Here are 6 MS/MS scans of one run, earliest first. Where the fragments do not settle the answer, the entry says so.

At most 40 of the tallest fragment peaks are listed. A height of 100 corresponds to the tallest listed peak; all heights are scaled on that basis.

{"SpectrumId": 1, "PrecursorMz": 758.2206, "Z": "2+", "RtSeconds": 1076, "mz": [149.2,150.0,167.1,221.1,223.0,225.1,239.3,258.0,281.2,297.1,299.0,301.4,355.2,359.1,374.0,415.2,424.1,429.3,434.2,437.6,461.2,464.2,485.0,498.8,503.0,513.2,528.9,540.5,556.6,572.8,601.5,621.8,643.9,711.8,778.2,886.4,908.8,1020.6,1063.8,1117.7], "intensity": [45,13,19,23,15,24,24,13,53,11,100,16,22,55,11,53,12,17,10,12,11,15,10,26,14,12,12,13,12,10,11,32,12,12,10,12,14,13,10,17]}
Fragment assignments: no ion series assigned
Peptide: unknown
Neutral mass: 1514.427 Da

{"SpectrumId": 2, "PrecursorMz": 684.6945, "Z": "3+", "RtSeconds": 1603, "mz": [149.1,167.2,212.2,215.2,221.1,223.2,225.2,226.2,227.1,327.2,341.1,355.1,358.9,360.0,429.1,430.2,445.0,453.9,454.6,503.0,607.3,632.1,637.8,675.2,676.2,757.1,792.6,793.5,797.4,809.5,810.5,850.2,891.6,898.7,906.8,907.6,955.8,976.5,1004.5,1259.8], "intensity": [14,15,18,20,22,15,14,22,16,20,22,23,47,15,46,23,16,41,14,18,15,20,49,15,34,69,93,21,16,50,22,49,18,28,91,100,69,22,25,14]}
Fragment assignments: {"y7+": 809.5, "y8+ +P": 906.8, "y8++": 453.9, "y12+": 1259.8, "y14++ +PR": 757.1, "y16++ +DA": 850.2, "y18++ +PN": 955.8, "y18+++": 637.8, "a3+": 212.2, "y15++ or b16++": 792.6, "y7+ iso1": 810.5}
Peptide: AAPNDAPRPANAPPSRPQPK
Confidence: good
Neutral mass: 2051.062 Da

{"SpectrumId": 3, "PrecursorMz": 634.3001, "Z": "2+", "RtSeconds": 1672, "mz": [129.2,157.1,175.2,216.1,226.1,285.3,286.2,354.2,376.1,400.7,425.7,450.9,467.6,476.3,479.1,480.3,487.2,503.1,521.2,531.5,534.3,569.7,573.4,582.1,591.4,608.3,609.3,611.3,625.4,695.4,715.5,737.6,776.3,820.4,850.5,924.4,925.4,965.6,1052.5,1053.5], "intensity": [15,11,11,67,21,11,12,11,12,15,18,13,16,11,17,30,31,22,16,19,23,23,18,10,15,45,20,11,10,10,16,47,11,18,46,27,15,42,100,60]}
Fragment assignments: {"y4+": 521.2, "y5+ +S": 608.3, "y6+ +E": 737.6, "y7+ +L": 850.5, "y7++": 425.7, "y8+ +D": 965.6, "y9+ +S": 1052.5, "b2+ +SQ": 216.1, "b5+ +SDL": 531.5, "y1-H2O+": 129.2, "b3-NH3+": 286.2, "b3-H2O+ or y2-H2O+": 285.3, "parent-H2O++": 625.4, "y5+ iso1": 609.3, "y9+ iso1": 1053.5}
Peptide: SQSDLESSMRK
Confidence: firm
Neutral mass: 1266.586 Da

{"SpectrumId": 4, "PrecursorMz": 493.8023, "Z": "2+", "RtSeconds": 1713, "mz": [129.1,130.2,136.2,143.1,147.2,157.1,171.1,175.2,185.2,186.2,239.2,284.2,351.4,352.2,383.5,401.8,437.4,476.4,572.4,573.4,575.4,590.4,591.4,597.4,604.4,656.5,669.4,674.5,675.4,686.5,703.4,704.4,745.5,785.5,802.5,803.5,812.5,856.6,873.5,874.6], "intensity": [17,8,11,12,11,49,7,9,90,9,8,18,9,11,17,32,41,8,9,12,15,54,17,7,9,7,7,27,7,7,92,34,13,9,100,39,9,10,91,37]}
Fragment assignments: {"y1+ +K": 147.2, "y5+": 590.4, "y6+ +I": 703.4, "y6++": 352.2, "y7+ +V": 802.5, "y7++": 401.8, "y8+ +A": 873.5, "y8++": 437.4, "b2+ +IA": 185.2, "b3+ +V": 284.2, "y1-H2O+": 129.1, "y5-H2O+": 572.4, "y5-NH3+": 573.4, "y6-NH3+": 686.5, "y7-NH3+": 785.5, "a2+": 157.1, "a8+": 812.5, "y5+ iso1": 591.4, "y6+ iso1": 704.4, "y7+ iso1": 803.5, "y8+ iso1": 874.6}
Peptide: IAVITRGEK
Confidence: good
Neutral mass: 985.590 Da

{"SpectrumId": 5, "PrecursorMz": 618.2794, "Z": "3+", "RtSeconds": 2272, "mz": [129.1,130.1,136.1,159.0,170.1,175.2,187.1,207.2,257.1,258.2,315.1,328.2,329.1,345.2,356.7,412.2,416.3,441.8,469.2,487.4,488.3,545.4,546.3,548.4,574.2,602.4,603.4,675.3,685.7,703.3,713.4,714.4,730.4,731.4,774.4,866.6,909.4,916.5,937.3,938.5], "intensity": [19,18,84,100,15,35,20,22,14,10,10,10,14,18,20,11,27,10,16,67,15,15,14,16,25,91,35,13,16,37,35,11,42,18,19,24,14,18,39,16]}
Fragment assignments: {"y1+ +R": 175.2, "y3+ +AV": 345.2, "y4+ +A": 416.3, "y5+ +A": 487.4, "y6+ +D": 602.4, "y7+ +Q": 730.4, "y8+ +W": 916.5, "b5+": 574.2, "b6+ +E": 703.3, "b8+ +YA": 937.3, "b8++": 469.2, "y3-NH3+": 328.2, "a2+": 207.2, "imm(Y)": 136.1, "imm(W)": 159.0, "y5+ iso1": 488.3, "y6+ iso1": 603.4, "y7+ iso1": 731.4, "b8+ iso1": 938.5}
Peptide: YADSHEYAWQDAAAVR
Confidence: firm
Neutral mass: 1851.816 Da

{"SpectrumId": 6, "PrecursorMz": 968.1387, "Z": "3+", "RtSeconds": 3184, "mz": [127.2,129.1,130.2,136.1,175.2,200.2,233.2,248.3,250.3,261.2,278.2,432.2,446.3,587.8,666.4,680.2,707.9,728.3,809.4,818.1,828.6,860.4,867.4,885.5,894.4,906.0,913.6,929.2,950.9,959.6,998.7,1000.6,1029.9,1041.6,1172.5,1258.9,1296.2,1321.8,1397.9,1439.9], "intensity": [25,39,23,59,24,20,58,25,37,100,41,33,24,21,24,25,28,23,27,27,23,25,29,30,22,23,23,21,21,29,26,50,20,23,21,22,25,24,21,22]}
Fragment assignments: no ion series assigned
Peptide: no reliable match
Neutral mass: 2901.394 Da

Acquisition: The sample comes from Synechococcus sp. Recorded for this sample: strain: WH7803; genotype: wild type; medium: ASW medium. The proteins underwent trypsin digestion. Instrument: Orbitrap Fusion, HCD. Low-resolution MS/MS; allow 0.5 m/z on fragment masses.